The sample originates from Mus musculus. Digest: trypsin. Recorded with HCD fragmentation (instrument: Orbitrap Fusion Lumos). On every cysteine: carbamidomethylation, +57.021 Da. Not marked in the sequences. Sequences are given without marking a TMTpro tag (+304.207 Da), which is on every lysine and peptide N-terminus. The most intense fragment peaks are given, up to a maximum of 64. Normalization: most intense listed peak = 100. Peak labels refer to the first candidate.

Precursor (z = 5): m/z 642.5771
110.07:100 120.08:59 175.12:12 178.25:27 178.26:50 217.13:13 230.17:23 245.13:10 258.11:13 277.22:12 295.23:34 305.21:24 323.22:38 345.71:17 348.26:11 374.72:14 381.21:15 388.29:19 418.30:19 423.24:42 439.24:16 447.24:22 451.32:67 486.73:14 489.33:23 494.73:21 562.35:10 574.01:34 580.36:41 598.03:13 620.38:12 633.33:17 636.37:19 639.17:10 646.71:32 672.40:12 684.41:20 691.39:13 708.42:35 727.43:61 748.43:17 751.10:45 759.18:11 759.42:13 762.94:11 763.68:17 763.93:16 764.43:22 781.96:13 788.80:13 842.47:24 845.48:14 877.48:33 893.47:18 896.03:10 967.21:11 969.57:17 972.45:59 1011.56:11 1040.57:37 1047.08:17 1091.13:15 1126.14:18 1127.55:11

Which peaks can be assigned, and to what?
110.07 imm H | 451.32 y1 | 727.43 b13^3 | 120.08 imm F | 751.10 b14^3 | 423.24 y4^2 | 580.36 y2 | 708.42 y3 | 574.01 b9^3 | 646.71 b11^3 | 305.21 cleaved tag | 684.41 b12^3 | 636.37 y8^2 | 1126.14 b14^2 | 969.57 b11^2 | 345.71 y3-H2O^2 | 845.48 y4 | 691.39 y3-NH3 | 788.80 b15^3 | 258.11 QE internal | 672.40 b3-NH3 | 562.35 y2-H2O | 896.03 b10^2 | 639.17 precursor-NH3^5

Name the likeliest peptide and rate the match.
VREIQEKLDAFIEALHQEK 99%

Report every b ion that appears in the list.
b9, b10, b11, b12, b13, b14 and b15.